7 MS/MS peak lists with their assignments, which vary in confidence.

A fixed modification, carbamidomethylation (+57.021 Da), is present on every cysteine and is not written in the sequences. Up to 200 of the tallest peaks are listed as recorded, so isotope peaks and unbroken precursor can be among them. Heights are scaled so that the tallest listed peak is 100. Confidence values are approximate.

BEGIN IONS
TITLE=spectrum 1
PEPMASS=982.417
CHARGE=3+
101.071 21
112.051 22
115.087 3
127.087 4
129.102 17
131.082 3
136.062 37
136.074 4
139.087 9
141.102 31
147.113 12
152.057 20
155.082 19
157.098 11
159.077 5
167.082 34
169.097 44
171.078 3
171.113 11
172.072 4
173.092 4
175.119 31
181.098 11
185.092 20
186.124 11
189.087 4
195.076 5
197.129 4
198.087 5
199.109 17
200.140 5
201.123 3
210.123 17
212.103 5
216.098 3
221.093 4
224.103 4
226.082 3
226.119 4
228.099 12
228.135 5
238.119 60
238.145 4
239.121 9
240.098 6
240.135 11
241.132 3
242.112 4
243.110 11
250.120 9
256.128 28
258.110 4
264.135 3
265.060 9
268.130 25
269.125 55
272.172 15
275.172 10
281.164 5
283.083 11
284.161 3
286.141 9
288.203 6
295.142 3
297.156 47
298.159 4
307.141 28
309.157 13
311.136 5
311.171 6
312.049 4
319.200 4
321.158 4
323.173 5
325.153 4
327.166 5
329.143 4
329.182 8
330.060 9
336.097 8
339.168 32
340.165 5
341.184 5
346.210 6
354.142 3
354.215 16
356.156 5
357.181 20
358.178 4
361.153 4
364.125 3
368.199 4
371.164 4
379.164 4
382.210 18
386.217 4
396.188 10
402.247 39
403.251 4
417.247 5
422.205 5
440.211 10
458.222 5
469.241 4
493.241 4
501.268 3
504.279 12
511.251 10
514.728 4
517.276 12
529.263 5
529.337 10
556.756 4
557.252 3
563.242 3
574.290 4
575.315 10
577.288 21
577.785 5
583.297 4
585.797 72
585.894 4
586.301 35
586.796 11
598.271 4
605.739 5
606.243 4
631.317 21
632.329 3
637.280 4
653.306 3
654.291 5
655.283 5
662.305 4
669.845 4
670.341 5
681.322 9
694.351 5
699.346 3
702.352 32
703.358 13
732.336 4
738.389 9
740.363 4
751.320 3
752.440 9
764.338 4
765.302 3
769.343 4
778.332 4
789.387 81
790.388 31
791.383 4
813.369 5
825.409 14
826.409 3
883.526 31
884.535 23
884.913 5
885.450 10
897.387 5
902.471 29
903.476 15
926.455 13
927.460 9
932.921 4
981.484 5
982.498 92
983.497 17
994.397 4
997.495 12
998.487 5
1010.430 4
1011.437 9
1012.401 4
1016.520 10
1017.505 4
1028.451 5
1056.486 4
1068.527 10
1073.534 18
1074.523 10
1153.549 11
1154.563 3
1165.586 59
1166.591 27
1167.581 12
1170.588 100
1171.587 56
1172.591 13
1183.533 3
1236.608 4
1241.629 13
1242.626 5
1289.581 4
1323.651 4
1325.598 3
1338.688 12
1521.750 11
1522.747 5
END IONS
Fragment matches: 127.087 = internal PG-CO; 131.082 = internal SA-CO; 141.102 = internal PA-CO; 155.082 = internal PG; 157.098 = a2; 159.077 = internal SA; 167.082 = b2-H2O; 169.097 = internal PA; 172.072 = internal NG; 173.092 = internal AT; 175.119 = y1; 185.092 = b2; 198.087 = internal TN-H2O; 201.123 = internal LS; 216.098 = internal TN; 226.119 = internal APG; 228.135 = a3; 238.119 = b3-H2O; 239.121 = b3-H2O 13C; 243.110 = internal NGA; 256.128 = b3; 265.060 = internal S[+79.9663]P; 269.125 = internal PGN; 288.203 = y2; 323.173 = internal PAPG; 329.182 = a4; 336.097 = internal AS[+79.9663]P; 339.168 = b4-H2O; 340.165 = internal APGN; 357.181 = b4; 382.210 = internal PGNL; 402.247 = y3; 403.251 = y3 13C; 440.211 = b5-H2O; 458.222 = b5; 469.241 = internal PGNLS; 501.268 = a6; 511.251 = b6-H2O; 517.276 = y4; 529.263 = b6; 577.288 = y11-NH3 2+; 577.785 = y11-NH3 2+ 13C; 585.797 = y11 2+; 586.301 = y11 2+ 13C; 631.317 = y5; 669.845 = y13 2+; 670.341 = y13 2+ 13C; 702.352 = y6; 703.358 = y6 13C; 789.387 = y7; 790.388 = y7 13C; 813.369 = b9-H3PO4; 885.450 = y8-NH3; 902.471 = y8; 903.476 = y8 13C; 1016.520 = y9; 1073.534 = y10; 1153.549 = y11-NH3; 1170.588 = y11; 1171.587 = y11 13C; 1172.591 = y11 13C2; 1183.533 = b14-H3PO4; 1241.629 = y12; 1242.626 = y12 13C; 1338.688 = y13
Peptide matches: {"PSATTAS[+79.9663]TNGANGASAS[+79.9663]PAPGNLSANDNIR isolated at M+1": 0.35, "PSATTAST[+79.9663]NGANGASAS[+79.9663]PAPGNLSANDNIR isolated at M+1": 0.25, "PSATTAS[+79.9663]TNGAN[+0.9840]GAS[+79.9663]ASPAPGNLSANDNIR": 0.15, "PSATTAS[+79.9663]TNGANGAS[+79.9663]ASPAPGNLSANDNIR isolated at M+1": 0.10}

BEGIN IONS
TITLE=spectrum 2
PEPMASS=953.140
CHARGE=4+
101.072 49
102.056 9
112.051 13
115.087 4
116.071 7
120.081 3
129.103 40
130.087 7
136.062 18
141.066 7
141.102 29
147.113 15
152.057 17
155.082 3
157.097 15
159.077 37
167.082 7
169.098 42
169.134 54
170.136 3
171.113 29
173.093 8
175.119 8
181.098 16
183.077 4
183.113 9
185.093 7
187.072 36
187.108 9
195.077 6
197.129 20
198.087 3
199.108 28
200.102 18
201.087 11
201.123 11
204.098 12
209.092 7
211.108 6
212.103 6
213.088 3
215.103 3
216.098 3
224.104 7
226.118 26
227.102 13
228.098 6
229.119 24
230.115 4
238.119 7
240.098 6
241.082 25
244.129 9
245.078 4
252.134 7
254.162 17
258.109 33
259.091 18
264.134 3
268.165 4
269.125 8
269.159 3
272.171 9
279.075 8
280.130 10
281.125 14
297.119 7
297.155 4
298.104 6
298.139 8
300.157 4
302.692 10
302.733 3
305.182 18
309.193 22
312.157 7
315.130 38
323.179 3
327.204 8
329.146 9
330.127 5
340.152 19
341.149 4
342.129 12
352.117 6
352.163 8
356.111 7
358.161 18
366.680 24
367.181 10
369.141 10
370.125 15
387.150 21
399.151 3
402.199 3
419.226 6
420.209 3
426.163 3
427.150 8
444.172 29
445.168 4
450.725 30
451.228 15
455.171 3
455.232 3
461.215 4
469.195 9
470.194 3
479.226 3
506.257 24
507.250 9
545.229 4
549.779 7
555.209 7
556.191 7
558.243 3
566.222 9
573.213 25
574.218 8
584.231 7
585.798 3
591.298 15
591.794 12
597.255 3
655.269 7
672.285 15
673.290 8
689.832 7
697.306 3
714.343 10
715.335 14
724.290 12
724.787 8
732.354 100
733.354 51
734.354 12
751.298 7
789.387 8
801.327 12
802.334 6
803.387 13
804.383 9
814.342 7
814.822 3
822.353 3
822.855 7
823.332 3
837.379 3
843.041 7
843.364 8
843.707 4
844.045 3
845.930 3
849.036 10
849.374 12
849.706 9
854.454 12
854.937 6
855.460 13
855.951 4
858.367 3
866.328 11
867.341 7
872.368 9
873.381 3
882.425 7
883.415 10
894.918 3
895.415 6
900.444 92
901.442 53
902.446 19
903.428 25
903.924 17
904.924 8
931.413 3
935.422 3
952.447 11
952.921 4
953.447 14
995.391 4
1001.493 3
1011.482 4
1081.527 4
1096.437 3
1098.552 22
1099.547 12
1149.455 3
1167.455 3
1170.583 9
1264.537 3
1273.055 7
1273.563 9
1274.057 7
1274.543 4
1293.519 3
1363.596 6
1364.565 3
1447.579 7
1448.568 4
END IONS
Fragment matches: 101.072 = immonium Q; 102.056 = immonium E; 116.071 = y2-NH3 2+; 129.103 = y1-H2O; 130.087 = y1-NH3; 147.113 = y1; 159.077 = a2; 187.072 = b2; 212.103 = internal TAG-H2O; 230.115 = internal TAG; 268.165 = internal APV; 280.130 = internal EAP-H2O; 297.119 = b3-H2O; 298.104 = b3-NH3; 298.139 = internal EAP; 300.157 = internal VEA; 305.182 = y3; 315.130 = b3; 329.146 = internal AQE; 340.152 = internal EEV-H2O; 342.129 = internal PED; 358.161 = internal EEV; 366.680 = y7 2+; 367.181 = y7 2+ 13C; 369.141 = internal QEE-H2O; 387.150 = internal QEE; 402.199 = y8 2+; 419.226 = y4; 426.163 = b4-H2O; 427.150 = b4-NH3; 444.172 = b4; 450.725 = y9 2+; 451.228 = y9 2+ 13C; 506.257 = y5; 549.779 = y11 2+; 555.209 = b5-H2O; 556.191 = b5-NH3; 566.222 = internal PEDSH; 573.213 = b5; 574.218 = b5 13C; 591.298 = y12-H3PO4 2+; 591.794 = y12-H3PO4 2+ 13C; 672.285 = b6; 673.290 = b6 13C; 714.343 = y7-H2O; 732.354 = y7; 733.354 = y7 13C; 734.354 = y7 13C2; 801.327 = b7; 802.334 = b7 13C; 803.387 = y8; 804.383 = y8 13C; 814.822 = y16-NH3 2+; 823.332 = y16 2+; 872.368 = b8; 882.425 = y9-H2O; 883.415 = y9-NH3; 900.444 = y9; 901.442 = y9 13C; 902.446 = y9 13C2; 1001.493 = y10; 1081.527 = y11-NH3; 1098.552 = y11; 1099.547 = y11 13C
Peptide matches: {"DAQEEVEAPVPEDSHNADETAGS[+79.9663]AT[+79.9663]PTPAPESNGTK isolated at M+1": 0.25, "DAQEEVEAPVPEDS[+79.9663]HNADETAGSAT[+79.9663]PTPAPESNGTK isolated at M+1": 0.25, "DAQEEVEAPVPEDSHNADET[+79.9663]AGSAT[+79.9663]PTPAPESNGTK isolated at M+1": 0.25}
Positional isomers that this scan does not fully resolve.

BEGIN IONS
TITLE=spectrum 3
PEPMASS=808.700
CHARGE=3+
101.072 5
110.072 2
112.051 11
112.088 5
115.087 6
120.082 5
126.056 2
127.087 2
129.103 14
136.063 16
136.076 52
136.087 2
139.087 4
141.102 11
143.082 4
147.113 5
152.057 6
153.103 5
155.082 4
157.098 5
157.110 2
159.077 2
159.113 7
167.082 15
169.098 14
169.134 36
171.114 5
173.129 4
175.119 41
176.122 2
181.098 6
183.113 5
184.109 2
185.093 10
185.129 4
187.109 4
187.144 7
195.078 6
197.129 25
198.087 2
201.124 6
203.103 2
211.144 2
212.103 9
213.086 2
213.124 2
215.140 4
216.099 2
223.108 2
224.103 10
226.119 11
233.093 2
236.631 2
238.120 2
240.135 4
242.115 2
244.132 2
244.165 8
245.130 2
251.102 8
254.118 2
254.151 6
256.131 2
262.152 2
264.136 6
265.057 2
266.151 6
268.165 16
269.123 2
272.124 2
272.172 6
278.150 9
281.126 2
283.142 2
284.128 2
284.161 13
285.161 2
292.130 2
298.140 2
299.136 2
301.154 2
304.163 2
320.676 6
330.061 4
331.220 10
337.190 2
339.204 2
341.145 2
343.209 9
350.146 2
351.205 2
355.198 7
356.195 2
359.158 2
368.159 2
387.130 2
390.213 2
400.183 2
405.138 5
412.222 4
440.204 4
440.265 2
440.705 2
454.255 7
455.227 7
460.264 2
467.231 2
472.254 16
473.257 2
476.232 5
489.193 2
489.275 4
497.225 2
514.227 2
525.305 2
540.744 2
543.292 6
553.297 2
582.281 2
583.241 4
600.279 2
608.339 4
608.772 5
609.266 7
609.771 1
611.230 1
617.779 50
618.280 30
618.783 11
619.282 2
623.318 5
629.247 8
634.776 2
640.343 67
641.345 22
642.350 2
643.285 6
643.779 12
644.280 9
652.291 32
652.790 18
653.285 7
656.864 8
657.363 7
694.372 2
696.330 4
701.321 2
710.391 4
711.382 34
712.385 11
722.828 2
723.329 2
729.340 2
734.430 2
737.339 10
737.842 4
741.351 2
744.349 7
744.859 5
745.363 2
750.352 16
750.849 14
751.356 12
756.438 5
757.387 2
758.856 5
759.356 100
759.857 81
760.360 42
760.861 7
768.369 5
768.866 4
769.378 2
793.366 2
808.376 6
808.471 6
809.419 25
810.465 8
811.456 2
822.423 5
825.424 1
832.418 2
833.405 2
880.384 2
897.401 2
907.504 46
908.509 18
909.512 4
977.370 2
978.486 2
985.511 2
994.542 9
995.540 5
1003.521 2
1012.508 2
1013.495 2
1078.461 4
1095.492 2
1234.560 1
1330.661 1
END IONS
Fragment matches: 101.072 = immonium Q; 112.088 = immonium R-NH3; 136.076 = immonium Y; 157.110 = y1-H2O; 175.119 = y1; 176.122 = y1 13C; 184.109 = a2; 195.078 = b2-NH3; 212.103 = b2; 226.119 = internal SVG-H2O; 236.631 = y4 2+; 240.135 = internal APA; 244.132 = internal SVG; 266.151 = internal PAP; 268.165 = internal PVA; 272.124 = internal VGD; 281.126 = b3-H3PO4; 283.142 = internal NSV-H2O; 284.161 = internal SPV; 298.140 = internal PAE; 301.154 = internal NSV; 304.163 = y2; 320.676 = y6 2+; 337.190 = internal APAP; 339.204 = internal VAPA; 355.198 = internal SPVA; 356.195 = y7 2+; 359.158 = internal SVGD; 368.159 = b4-H3PO4; 454.255 = y9 2+; 455.227 = y4-NH3; 472.254 = y4; 473.257 = y4 13C; 543.292 = y5; 623.318 = y6-NH3; 640.343 = y6; 641.345 = y6 13C; 642.350 = y6 13C2; 696.330 = b7-H3PO4; 711.382 = y7; 712.385 = y7 13C; 808.376 = parent 3+; 907.504 = y9; 908.509 = y9 13C; 909.512 = y9 13C2; 977.370 = b9-H2O; 994.542 = y10; 995.540 = y10 13C
Peptide matches: {"NPS[+79.9663]SQSLNSVGDYSPVAPAPAER isolated at M+1": 0.20, "NPSSQS[+79.9663]LNSVGDYSPVAPAPAER isolated at M+1": 0.20, "NPSSQSLNS[+79.9663]VGDYSPVAPAPAER isolated at M+1": 0.20, "NPSSQSLNSVGDY[+79.9663]SPVAPAPAER isolated at M+1": 0.15}
Positional isomers that this scan does not fully resolve.

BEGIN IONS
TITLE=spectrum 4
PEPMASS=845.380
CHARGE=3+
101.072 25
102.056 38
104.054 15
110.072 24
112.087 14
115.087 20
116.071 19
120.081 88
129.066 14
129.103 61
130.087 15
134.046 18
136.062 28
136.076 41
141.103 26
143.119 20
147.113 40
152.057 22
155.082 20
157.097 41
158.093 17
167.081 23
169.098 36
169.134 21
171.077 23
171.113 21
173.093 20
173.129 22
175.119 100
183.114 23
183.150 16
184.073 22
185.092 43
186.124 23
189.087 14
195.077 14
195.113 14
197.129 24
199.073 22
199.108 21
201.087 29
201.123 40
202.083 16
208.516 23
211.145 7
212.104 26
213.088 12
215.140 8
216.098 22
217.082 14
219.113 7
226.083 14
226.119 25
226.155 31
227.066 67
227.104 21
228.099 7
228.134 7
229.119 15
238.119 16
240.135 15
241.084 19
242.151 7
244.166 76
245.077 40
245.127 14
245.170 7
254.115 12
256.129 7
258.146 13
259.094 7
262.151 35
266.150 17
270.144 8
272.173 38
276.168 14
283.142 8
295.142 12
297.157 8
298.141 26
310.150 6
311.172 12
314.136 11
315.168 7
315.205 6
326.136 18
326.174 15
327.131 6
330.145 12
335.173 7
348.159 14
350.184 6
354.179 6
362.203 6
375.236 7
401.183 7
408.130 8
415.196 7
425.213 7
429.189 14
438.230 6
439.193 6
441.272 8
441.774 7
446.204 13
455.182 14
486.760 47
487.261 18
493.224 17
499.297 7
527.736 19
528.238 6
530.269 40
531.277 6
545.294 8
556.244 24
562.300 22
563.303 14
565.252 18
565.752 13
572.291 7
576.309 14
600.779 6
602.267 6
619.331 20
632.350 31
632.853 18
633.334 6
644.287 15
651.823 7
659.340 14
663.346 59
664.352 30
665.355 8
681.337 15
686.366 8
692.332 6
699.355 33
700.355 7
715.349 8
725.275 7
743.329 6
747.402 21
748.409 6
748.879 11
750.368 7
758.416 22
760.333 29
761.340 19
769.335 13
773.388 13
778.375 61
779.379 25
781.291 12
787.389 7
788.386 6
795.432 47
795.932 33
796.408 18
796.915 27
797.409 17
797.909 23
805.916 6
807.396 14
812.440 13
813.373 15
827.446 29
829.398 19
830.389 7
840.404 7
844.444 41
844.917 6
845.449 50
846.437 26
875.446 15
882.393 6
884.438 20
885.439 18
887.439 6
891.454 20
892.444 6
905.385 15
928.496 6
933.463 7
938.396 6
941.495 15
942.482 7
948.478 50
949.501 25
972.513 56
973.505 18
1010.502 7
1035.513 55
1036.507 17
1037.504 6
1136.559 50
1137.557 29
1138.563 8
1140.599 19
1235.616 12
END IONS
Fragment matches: 112.087 = immonium R-NH3; 120.081 = immonium F; 157.097 = a2; 158.093 = y1-NH3; 167.081 = b2-H2O; 175.119 = y1; 184.073 = internal GSG-H2O; 185.092 = b2; 202.083 = internal GSG; 216.098 = internal AGS; 226.119 = internal PAG; 228.134 = internal GAV; 240.135 = internal SGL-H2O; 245.127 = y2-NH3; 258.146 = internal SGL; 262.151 = y2; 297.157 = internal SNL-H2O; 315.168 = internal SNL; 375.236 = y3; 446.204 = b4; 576.309 = y5; 602.267 = b6-H2O; 663.346 = y6; 664.352 = y6 13C; 665.355 = y6 13C2; 760.333 = b8-H3PO4; 761.340 = b8-H3PO4 13C; 778.375 = y7; 779.379 = y7 13C; 891.454 = y8; 948.478 = y9; 1035.513 = y10; 1136.559 = y11; 1137.557 = y11 13C; 1138.563 = y11 13C2; 1235.616 = y12
Peptide matches: {"SPFNSSAS[+79.9663]PAGSGAVTSGLDSSNLSR isolated at M+1": 0.35, "SPFNS[+79.9663]SASPAGSGAVTSGLDSSNLSR isolated at M+1": 0.20, "S[+79.9663]PFNSSASPAGSGAVTSGLDSSNLSR isolated at M+1": 0.20, "SPFNSS[+79.9663]ASPAGSGAVTSGLDSSNLSR isolated at M+1": 0.15}
Positional isomers that this scan does not fully resolve.

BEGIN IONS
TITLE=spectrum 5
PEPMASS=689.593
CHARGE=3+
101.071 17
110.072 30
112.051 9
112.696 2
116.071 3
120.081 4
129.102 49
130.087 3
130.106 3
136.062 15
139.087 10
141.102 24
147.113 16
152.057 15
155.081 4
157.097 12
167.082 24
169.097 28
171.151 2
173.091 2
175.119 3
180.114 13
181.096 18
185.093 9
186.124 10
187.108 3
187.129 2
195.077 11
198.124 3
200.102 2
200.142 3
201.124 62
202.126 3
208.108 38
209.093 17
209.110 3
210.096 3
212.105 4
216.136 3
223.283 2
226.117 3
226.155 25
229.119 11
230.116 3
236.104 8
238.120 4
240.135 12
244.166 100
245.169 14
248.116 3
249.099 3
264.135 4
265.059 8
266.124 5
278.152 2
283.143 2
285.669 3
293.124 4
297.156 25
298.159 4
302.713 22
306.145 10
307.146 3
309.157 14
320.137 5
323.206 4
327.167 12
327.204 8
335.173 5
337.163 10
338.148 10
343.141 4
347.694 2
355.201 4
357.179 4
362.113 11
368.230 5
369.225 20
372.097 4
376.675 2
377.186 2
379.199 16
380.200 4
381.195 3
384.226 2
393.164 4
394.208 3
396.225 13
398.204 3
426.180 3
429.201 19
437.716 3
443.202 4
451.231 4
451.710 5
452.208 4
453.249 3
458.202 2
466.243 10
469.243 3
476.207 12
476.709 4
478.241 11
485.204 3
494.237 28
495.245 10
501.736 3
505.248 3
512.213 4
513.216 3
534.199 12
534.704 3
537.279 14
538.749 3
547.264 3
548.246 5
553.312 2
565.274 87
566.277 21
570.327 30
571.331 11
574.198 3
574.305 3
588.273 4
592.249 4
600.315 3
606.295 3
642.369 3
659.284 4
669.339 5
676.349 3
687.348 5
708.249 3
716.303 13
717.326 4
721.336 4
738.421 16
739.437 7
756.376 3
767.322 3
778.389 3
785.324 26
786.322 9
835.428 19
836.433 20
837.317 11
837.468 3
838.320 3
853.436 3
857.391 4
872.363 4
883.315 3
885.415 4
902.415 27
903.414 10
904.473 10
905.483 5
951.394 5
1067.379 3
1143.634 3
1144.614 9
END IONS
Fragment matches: 101.071 = immonium Q; 110.072 = immonium H; 120.081 = immonium F; 129.102 = y1-H2O; 130.087 = y1-NH3; 130.106 = y1-H2O 13C; 147.113 = y1; 201.124 = a2; 202.126 = a2 13C; 226.117 = internal APG; 226.155 = y2-H2O; 229.119 = b2; 244.166 = y2; 245.169 = y2 13C; 283.143 = b5 2+; 327.204 = y3-H3PO4; 337.163 = internal QHA; 357.179 = b3; 372.097 = internal S[+79.9663]GF; 393.164 = y7-H3PO4 2+; 451.710 = b9-H3PO4 2+; 452.208 = b9-H3PO4 2+ 13C; 466.243 = a4; 485.204 = y9-H3PO4 2+; 494.237 = b4; 495.245 = b4 13C; 512.213 = y4; 534.199 = y9 2+; 534.704 = y9 2+ 13C; 537.279 = a5; 547.264 = b5-H2O; 548.246 = b5-NH3; 565.274 = b5; 566.277 = b5 13C; 659.284 = y5; 716.303 = y6; 785.324 = y7-H3PO4; 786.322 = y7-H3PO4 13C; 872.363 = y8-H3PO4; 902.415 = b9-H3PO4; 903.414 = b9-H3PO4 13C; 1067.379 = y9
Peptide matches: {"DIQHAPGS[+79.9663]NPSS[+79.9663]GFST[+79.9663]PK": 0.85, "DIQHAPGS[+79.9663]NPS[+79.9663]SGFST[+79.9663]PK": 0.05, "DIQHAPGS[+79.9663]NPSS[+79.9663]GFS[+79.9663]TPK": 0.05}
Positional isomers that this scan does not fully resolve.

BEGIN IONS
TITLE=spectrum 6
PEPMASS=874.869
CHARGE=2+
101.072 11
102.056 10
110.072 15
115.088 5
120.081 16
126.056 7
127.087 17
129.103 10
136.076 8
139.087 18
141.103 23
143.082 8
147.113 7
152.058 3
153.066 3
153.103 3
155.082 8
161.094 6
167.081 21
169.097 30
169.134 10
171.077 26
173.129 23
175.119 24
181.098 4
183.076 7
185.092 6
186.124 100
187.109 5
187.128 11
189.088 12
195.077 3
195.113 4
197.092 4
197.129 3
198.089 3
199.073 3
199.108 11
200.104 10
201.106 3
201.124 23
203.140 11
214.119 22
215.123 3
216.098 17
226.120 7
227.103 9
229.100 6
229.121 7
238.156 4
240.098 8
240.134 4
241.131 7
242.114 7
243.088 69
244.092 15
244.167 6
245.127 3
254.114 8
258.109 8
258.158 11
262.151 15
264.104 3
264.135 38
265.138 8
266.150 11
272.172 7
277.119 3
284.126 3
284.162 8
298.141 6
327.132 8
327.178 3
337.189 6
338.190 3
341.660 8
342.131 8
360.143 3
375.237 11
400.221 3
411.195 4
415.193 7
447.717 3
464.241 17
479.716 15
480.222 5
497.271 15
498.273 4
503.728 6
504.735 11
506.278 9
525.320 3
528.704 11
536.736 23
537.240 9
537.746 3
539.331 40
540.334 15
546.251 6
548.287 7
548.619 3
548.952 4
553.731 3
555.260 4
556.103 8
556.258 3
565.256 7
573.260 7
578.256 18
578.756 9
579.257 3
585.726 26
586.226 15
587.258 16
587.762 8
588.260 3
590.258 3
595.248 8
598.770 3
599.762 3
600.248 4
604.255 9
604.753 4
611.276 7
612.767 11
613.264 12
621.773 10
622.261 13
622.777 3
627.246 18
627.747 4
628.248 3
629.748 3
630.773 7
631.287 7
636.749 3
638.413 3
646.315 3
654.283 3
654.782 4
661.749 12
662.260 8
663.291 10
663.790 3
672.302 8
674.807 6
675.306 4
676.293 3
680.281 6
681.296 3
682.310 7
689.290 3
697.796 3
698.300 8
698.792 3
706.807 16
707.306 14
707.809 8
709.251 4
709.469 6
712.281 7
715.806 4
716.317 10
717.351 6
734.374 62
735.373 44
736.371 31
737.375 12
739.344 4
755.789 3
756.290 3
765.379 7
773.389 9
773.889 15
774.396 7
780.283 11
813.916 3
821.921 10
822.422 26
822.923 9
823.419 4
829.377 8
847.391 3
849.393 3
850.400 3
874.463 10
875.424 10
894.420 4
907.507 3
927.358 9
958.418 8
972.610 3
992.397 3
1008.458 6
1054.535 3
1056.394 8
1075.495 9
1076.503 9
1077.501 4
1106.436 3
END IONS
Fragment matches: 102.056 = immonium E; 110.072 = immonium H; 120.081 = immonium F; 203.140 = y2; 241.131 = b2-NH3; 258.158 = b2; 327.178 = b3-H3PO4; 415.193 = b7-H3PO4 2+; 464.241 = b4-H3PO4; 479.716 = b8-H3PO4 2+; 480.222 = b8-H3PO4 2+ 13C; 528.704 = b8 2+; 536.736 = b9-H3PO4 2+; 537.240 = b9-H3PO4 2+ 13C; 537.746 = b9-H3PO4 2+ 13C2; 585.726 = b9 2+; 586.226 = b9 2+ 13C; 587.258 = b10-H3PO4 2+; 587.762 = b10-H3PO4 2+ 13C; 588.260 = b10-H3PO4 2+ 13C2; 611.276 = b5-H3PO4; 627.246 = b10-H2O 2+; 627.747 = b10-H2O 2+ 13C; 628.248 = b10-H2O 2+ 13C2; 630.773 = b11-H3PO4 2+; 654.283 = y12-NH3 2+; 654.782 = y12-NH3 2+ 13C; 681.296 = b12-H3PO4 2+; 682.310 = b6-H3PO4; 709.251 = b5; 780.283 = b6; 829.377 = b7-H3PO4; 927.358 = b7; 958.418 = b8-H3PO4; 992.397 = b8-CH4SO; 1056.394 = b8
Peptide matches: {"TRS[+79.9663]HM[+15.9949]AFENTSTSIA": 0.90, "T[+79.9663]RSHM[+15.9949]AFENTSTSIA": 0.10}
Positional isomers that this scan does not fully resolve.

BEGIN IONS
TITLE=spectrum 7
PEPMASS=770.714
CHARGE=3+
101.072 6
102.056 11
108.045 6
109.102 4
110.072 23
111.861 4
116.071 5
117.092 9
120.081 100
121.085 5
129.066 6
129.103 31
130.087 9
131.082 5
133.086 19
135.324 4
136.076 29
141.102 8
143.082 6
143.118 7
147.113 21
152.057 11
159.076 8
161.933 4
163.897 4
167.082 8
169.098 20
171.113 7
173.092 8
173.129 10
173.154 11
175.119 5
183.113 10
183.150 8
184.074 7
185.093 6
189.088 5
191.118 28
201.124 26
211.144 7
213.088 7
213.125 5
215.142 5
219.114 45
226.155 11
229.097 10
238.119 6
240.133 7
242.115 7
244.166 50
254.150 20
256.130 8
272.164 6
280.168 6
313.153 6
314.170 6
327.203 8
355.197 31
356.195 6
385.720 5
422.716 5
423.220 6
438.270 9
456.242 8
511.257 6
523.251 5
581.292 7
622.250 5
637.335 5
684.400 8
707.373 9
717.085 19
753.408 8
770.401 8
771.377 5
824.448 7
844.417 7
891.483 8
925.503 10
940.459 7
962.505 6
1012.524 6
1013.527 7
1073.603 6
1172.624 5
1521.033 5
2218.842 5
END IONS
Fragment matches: 102.056 = immonium E; 129.103 = y1-H2O; 130.087 = y1-NH3; 147.113 = y1; 173.129 = a2; 183.113 = b2-H2O; 201.124 = b2; 226.155 = y2-H2O; 238.119 = internal PSA-H2O; 244.166 = y2; 254.150 = b3-H2O; 256.130 = internal PSA; 272.164 = b3; 355.197 = y3-H2O; 684.400 = y6; 824.448 = y8-H3PO4; 925.503 = y9-H3PO4; 940.459 = y19 2+
Peptide matches: {"LSAASTATPSAVASATAS[+79.9663]PTLEPK isolated at M+1": 0.80}

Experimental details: In terms of species, the sample is from Neurospora crassa. Digestion enzyme: trypsin. Note that the instrument was Q Exactive.